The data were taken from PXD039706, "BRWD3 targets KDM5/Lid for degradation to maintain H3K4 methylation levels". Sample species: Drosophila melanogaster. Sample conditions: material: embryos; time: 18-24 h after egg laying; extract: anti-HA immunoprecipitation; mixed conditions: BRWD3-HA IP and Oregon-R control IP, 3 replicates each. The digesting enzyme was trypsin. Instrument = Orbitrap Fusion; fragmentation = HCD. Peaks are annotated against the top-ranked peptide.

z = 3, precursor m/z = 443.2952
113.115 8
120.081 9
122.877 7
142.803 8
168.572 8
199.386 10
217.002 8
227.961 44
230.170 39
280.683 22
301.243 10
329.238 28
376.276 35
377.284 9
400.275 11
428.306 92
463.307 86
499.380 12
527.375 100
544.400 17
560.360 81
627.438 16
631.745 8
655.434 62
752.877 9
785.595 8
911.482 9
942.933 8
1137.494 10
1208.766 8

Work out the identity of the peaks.
376.276 y1, 463.307 y2, 560.360 y3, 280.683 y3^2, 329.238 b1, 428.306 b2, 527.375 b3, 655.434 b4, 301.243 a1, 499.380 a3, 627.438 a4, 230.170 whole tag

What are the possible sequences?
[TMT6plex]-VVVQLPSK[TMT6plex]
ID confidence: 99%

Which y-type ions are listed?
y1, y2 and y3.

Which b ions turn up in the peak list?
b1, b2, b3 and b4.

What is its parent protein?
FI07257p (mRpL2-RA, B5RJ52), residues 228 to 235 (other genes whose proteins hold it: 1).

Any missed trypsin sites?
Zero missed sites.